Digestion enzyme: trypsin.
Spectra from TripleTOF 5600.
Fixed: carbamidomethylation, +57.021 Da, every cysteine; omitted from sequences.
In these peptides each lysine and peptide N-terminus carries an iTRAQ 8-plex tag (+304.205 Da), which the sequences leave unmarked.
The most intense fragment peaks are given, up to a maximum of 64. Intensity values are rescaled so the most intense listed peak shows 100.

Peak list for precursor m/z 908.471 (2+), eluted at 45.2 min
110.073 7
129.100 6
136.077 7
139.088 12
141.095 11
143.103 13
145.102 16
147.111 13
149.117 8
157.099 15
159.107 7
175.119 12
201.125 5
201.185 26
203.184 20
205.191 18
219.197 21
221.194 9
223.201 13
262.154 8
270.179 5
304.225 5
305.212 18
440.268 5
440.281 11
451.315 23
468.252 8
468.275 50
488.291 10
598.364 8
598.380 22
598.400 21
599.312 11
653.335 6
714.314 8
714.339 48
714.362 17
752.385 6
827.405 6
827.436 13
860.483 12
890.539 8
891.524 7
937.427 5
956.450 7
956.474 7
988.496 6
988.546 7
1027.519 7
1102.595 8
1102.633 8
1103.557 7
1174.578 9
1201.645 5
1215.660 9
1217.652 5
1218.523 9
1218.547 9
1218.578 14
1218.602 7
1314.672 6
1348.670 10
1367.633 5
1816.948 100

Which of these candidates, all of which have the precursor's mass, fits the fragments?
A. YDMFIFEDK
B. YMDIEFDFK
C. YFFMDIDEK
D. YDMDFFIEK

Option B.

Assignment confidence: 99%
Fragment ions:
mz,ion
468.275,b1
714.339,b3
451.315,y1
598.380,y2
305.212,intact tag
1218.578,b7
827.436,b4
860.483,y4
599.312,b2
440.281,a1
1348.670,y8
1102.595,y6
136.077,imm. Y
1103.557,b6
956.474,b5
1217.652,y7